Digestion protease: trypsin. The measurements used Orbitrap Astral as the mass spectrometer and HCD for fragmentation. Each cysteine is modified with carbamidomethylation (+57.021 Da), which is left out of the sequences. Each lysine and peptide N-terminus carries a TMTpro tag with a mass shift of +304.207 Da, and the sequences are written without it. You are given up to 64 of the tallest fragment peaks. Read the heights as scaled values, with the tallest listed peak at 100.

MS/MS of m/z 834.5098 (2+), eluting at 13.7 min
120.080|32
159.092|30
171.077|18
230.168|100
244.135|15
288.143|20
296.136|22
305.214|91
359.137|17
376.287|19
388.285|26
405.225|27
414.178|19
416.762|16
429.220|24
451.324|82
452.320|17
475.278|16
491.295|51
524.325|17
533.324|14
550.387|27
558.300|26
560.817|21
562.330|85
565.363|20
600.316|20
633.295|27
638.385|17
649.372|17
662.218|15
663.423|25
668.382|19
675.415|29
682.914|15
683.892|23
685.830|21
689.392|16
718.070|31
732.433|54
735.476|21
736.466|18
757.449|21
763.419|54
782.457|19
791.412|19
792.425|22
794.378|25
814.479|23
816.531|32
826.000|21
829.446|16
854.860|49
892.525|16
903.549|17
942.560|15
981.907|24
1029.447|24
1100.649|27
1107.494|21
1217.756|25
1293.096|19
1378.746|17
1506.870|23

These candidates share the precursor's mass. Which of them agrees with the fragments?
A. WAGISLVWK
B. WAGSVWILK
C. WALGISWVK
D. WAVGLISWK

It is C, WALGISWVK. Ion types: b and y; matched: 5 for A, 3 for B, 7 for C and 3 for D.

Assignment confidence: high, 99%
Ion assignments:
* 305.21 = intact tag
* 562.33 = b2
* 451.32 = y1
* 732.43 = b4
* 491.30 = b1
* 159.09 = Imm-W
* 675.42 = b3
* 550.39 = y2
* 826.00 = precursor-NH3 2+
* 736.47 = y3